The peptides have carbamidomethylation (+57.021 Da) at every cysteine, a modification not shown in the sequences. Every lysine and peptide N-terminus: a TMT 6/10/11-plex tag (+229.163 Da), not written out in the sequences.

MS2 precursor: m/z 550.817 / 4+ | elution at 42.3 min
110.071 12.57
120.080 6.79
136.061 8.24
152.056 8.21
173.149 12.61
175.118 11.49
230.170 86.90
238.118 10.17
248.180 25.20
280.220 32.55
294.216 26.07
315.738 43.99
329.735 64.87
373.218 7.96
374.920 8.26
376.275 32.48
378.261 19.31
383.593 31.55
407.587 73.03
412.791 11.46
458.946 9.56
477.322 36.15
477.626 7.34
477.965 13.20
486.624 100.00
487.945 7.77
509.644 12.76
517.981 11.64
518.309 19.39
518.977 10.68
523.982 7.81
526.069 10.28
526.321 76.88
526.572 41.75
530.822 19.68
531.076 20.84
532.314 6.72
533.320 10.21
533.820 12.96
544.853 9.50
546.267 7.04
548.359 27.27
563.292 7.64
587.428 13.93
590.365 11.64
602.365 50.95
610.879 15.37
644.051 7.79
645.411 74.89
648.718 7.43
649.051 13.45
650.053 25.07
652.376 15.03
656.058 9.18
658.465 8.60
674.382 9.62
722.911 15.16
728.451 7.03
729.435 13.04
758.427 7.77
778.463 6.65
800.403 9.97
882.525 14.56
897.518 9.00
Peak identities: y1 +K 376.275, y2 +T 477.322, y3 +A 548.359, y4 +P 645.411, b1 +K 587.428, b1^2+ 294.216, b2 +A 658.465, b2^2+ 329.735, b3^2+ +P 378.261, b7^2+ 610.879, b7^3+ 407.587, b9^3+ +PG 458.946, y5-H3PO4 728.451, y7-H3PO4 882.525, y11-H3PO4^2+ 674.382, y12-H3PO4^2+ 722.911, y13-H3PO4^2+ 758.427, b6-NH3^2+ 544.853, b7-NH3^2+ 602.365, b10-H3PO4^2+ 729.435, p-H3PO4^4+ 526.321, int(PPPRD) 563.292, cleaved tag 230.170, p-H3PO4^4+ M+1 526.572
Likeliest peptide: KAPPPRDPGT[Phospho]PATK
Confidence: 0.99
Alternatives: none
Calculated monoisotopic mass: 2199.2385 Da; Intensity explained: 54%; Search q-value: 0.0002; Protein match: Ubiquitin carboxyl-terminal hydrolase 42 (USP42, Q9H9J4); Residues whose order the peaks leave open: P4-D7, P8-G9

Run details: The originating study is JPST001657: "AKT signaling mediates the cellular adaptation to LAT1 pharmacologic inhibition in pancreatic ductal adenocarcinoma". The sample derives from Homo sapiens. Proteins were proteolysed with trypsin. The spectra were recorded on Q Exactive.